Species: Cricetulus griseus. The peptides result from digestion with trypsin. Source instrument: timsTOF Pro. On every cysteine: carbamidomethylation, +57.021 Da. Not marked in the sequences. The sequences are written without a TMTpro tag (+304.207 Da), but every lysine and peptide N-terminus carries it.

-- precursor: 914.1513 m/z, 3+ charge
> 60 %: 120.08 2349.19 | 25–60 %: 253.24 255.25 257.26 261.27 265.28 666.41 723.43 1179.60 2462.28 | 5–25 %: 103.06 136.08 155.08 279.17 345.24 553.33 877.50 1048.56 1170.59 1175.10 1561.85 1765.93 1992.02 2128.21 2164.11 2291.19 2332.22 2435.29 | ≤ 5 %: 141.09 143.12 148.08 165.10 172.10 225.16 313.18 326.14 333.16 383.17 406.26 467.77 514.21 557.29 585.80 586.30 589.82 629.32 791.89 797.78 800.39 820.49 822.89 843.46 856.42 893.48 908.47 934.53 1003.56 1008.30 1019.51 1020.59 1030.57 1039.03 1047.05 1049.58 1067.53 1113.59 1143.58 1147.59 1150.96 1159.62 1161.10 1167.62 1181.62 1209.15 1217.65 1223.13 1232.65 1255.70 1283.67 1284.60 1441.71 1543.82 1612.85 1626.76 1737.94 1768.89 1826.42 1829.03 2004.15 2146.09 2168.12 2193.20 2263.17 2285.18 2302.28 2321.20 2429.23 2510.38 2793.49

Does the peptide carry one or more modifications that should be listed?
No, there is none to report.

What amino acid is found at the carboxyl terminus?
L/I, leucine or isoleucine.

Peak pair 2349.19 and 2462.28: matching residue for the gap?
The residue matching the gap of 113.09 is leucine or isoleucine (L/I), residue mass 113.08.

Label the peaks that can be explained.
  279.17 y_2
  1561.85 y_14
  406.26 b_1
  553.33 b_2
  666.41 b_3
  723.43 b_4
  820.49 b_5
  877.50 b_6
  934.53 b_7
  1048.56 b_8
  1179.60 b_9
  1765.93 b_14
  1992.02 b_16
  1047.05 b_17++
  2164.11 b_18
  2349.19 b_20
  1175.10 b_20++
  2462.28 b_21
  1113.59 y_10-H2O
  1543.82 y_14-H2O
  1030.57 b_8-H2O
  2146.09 b_18-H2O
  1223.13 b_21-NH3++
  1737.94 a_14
  2321.20 a_20
  908.47 precursor-NH3+++
  155.08 internal GP
  326.14 internal PGGN
  120.08 imm. F
  136.08 imm. Y

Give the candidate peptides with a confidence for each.
TFIGPGGNMPGYLRPETAQGIFL (0.99)